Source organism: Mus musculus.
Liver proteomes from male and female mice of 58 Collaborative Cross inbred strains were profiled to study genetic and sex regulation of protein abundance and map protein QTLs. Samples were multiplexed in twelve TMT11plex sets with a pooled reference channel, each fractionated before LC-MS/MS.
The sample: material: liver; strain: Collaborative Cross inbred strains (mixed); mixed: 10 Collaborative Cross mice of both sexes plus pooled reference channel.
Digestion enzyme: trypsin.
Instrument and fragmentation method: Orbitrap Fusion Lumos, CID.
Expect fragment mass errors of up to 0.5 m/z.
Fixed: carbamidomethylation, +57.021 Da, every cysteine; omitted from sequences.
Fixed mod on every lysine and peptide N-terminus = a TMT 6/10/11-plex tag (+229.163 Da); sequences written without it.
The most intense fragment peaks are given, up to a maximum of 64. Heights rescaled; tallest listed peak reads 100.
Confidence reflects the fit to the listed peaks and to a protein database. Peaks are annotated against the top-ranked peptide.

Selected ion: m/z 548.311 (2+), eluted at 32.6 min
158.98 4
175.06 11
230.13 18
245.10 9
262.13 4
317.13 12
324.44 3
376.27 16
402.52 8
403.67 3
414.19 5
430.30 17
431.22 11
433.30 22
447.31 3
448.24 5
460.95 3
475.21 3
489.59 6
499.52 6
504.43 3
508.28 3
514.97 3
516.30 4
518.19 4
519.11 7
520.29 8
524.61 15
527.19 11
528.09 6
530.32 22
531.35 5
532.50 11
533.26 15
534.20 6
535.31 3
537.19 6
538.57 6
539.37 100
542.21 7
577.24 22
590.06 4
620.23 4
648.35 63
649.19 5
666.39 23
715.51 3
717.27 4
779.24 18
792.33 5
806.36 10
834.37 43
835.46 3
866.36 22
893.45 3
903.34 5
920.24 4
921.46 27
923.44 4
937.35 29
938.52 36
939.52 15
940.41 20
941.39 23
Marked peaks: 175.06 -> y1, 262.13 -> y2, 448.24 -> y3, 519.11 -> y4, 666.39 -> y5, 779.24 -> y6, 317.13 -> b1, 430.30 -> b2, 577.24 -> b3, 648.35 -> b4, 834.37 -> b5, 921.46 -> b6, 245.10 -> y2-NH3, 903.34 -> b6-H2O, 893.45 -> a6, 539.37 -> p-H2O 2+, 158.98 -> Imm-W, 835.46 -> b5 13C
Likeliest peptide: SIFAWSR, 99%
Mods: only the fixed ones
Matched intensity: 46%
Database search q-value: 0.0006
Source protein: Isocitrate dehydrogenase [NADP] cytoplasmic (Idh1, O88844)
Location: 332-338
Precursor neutral mass: 1094.607 Da
Residues the ladder does not order: none